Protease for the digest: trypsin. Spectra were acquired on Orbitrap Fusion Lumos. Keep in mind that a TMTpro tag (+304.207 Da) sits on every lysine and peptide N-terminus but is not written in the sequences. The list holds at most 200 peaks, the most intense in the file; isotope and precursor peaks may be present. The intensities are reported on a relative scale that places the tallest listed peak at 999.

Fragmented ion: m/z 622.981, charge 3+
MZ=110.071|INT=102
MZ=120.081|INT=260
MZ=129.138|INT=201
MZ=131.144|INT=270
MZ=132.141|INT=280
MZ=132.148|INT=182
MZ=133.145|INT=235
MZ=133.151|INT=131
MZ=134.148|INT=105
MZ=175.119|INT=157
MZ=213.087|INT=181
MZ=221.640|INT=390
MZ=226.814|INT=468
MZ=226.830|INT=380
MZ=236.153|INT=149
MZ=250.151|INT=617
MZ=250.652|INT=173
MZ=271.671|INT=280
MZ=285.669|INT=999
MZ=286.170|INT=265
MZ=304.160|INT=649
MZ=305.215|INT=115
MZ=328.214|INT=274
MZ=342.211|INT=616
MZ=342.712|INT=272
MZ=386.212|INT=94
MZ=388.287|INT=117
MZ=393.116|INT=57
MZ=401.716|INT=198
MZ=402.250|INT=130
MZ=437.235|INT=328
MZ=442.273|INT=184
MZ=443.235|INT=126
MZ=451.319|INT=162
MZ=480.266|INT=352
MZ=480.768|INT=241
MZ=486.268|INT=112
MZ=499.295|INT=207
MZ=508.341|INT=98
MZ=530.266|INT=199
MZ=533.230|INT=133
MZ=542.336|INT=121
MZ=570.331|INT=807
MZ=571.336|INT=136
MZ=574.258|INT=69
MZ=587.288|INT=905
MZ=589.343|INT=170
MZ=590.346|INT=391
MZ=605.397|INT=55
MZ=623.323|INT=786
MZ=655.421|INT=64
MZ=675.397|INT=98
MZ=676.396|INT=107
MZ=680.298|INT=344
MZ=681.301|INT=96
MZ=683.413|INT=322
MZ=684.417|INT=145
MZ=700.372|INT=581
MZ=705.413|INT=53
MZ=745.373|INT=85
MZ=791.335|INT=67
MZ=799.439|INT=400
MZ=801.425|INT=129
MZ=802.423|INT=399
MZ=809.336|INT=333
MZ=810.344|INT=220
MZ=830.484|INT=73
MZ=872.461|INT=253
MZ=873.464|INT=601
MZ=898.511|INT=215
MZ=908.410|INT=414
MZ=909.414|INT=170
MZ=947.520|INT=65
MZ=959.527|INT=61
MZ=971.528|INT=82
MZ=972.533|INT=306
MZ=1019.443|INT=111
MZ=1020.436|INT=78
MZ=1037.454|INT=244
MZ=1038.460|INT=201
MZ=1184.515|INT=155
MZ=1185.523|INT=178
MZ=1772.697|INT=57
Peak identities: 110.071 = H immonium, 120.081 = F immonium, 129.138 = tag reporter, 131.144 = tag reporter, 132.141 = tag reporter, 132.148 = tag reporter, 133.145 = tag reporter, 133.151 = tag reporter, 134.148 = tag reporter, 175.119 = y1, 221.640 = b1^2+, 250.151 = b2^2+, 250.652 = b2^2+ 13C, 285.669 = b3^2+, 286.170 = b3^2+ 13C, 304.160 = y2, 305.215 = tag ion, 342.211 = b4^2+, 342.712 = b4^2+ 13C, 442.273 = b1, 480.266 = b6^2+, 480.768 = b6^2+ 13C, 499.295 = b2, 533.230 = y4, 542.336 = a3, 570.331 = b3, 571.336 = b3 13C, 655.421 = a4, 680.298 = y5, 681.301 = y5 13C, 683.413 = b4, 684.417 = b4 13C, 791.335 = y6-H2O, 809.336 = y6, 810.344 = y6 13C, 830.484 = b5, 908.410 = y7, 909.414 = y7 13C, 959.527 = b6, 1019.443 = y8-H2O, 1037.454 = y8, 1038.460 = y8 13C, 1184.515 = y9, 1185.523 = y9 13C
Peptide call: HGALFEVEFNDER
Conf.: firm, 99%
Theoretical neutral mass: 1865.9233 Da; Matched intensity: 55%; Bonds covered: 11 of 12; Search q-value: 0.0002; Observed mass: 1865.921 Da